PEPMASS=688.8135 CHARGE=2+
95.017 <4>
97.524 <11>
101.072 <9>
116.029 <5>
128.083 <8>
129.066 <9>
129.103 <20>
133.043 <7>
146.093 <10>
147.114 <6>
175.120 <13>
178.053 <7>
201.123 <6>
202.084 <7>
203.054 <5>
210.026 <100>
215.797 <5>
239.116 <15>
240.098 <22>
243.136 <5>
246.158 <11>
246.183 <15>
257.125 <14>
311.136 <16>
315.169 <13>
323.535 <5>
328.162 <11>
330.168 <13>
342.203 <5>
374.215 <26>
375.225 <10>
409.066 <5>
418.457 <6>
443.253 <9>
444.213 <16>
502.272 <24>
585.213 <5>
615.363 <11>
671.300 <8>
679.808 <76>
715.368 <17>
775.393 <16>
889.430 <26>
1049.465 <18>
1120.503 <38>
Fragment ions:
  175.120 y1
  246.158 y2
  374.215 y4
  502.272 y5
  615.363 y6
  775.393 y7
  889.430 y8
  1049.465 y9
  1120.503 y10
  257.125 b2
  328.162 b3
  239.116 b2-H2O
  240.098 b2-NH3
  311.136 b3-NH3
  585.213 b5-NH3
  101.072 a1
  679.808 prec-H2O++
  129.066 int(GA)
  133.043 imm. C(cam)
Assignment: QQAC[+57.0215]NC[+57.0215]IQGAAR
Certainty: 99%
Could also be: -
Modifications: carbamidomethylation on C4 and carbamidomethylation on C6
Formula: C52H89N21O19S2
Theoretical neutral mass: 1375.6085 Da
Share of listed intensity explained: 53%
Precursor neutral mass: 1375.612 Da
Residues whose order the peaks leave open: G9-A10

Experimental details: This sample is of Arabidopsis thaliana origin. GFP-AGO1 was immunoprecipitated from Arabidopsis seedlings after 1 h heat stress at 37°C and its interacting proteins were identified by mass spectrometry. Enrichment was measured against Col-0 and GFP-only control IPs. Experimental condition: material: seedlings, GFP immunoprecipitate. The peptides result from digestion with trypsin. Note that the instrument was Q Exactive Plus.